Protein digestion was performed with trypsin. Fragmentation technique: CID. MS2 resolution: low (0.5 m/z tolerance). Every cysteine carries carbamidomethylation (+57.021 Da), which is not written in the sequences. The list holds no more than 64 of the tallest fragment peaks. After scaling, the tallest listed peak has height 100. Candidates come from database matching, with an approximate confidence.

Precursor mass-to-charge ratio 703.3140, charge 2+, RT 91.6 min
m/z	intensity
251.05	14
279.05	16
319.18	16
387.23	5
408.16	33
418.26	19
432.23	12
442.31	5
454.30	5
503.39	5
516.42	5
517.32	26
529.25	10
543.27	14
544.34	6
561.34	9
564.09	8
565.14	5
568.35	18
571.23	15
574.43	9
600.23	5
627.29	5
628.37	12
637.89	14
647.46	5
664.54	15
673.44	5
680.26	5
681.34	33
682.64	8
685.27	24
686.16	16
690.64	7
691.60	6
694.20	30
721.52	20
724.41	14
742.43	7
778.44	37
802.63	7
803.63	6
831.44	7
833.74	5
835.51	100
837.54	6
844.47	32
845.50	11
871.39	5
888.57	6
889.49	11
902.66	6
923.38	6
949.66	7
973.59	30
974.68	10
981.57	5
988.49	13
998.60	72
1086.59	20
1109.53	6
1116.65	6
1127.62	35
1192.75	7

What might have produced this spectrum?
{"MFEYGGGFVQDR": 0.99}

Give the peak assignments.
251.05 is a2, 279.05 is b2, 408.16 is b3, 418.26 is y3, 517.32 is y4, 543.27 is a4, 571.23 is b4, 600.23 is a5, 628.37 is b5, 637.89 is y11^2, 647.46 is y5-NH3, 664.54 is y5, 685.27 is b6, 694.20 is precursor-H2O^2, 721.52 is y6, 724.41 is b7-H2O, 742.43 is b7, 778.44 is y7, 835.51 is y8, 871.39 is b8-H2O, 889.49 is b8, 981.57 is y9-NH3, 988.49 is b9, 998.60 is y9, 1109.53 is y10-H2O, 1116.65 is b10, 1127.62 is y10